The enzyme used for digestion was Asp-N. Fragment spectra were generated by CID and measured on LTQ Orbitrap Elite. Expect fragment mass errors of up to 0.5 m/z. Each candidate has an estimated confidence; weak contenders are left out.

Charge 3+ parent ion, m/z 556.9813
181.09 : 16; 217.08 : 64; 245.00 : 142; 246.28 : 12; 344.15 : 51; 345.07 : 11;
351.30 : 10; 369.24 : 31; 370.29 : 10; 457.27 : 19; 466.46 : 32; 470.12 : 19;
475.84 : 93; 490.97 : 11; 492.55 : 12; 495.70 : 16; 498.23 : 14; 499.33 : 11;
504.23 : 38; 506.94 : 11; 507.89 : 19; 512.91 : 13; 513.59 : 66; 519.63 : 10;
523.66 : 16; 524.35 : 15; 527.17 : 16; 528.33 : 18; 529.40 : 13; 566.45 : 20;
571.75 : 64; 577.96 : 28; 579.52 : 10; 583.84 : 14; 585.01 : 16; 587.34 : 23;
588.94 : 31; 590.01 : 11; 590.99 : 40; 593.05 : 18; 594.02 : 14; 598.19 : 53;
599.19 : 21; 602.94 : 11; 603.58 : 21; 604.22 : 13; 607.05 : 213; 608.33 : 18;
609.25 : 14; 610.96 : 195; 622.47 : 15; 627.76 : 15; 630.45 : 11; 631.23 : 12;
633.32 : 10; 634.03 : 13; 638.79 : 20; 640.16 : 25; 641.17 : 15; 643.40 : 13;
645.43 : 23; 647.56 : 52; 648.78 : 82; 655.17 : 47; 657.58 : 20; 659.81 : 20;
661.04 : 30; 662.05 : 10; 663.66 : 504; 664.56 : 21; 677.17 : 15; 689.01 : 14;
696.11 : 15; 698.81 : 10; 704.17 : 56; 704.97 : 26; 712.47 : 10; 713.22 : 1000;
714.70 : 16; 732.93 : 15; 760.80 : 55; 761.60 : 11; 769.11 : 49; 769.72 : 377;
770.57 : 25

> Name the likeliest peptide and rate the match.
DEVLAENKRLQQLL
Probability: 0.99

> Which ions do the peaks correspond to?
217.08 [a2] | 245.00 [b2 or y2] | 344.15 [b3] | 475.84 [y12+++ or b12+++] | 607.05 [y10++] | 648.78 [b11++] | 663.66 [y11++] | 713.22 [y12++ or b12++] | 769.72 [b13++]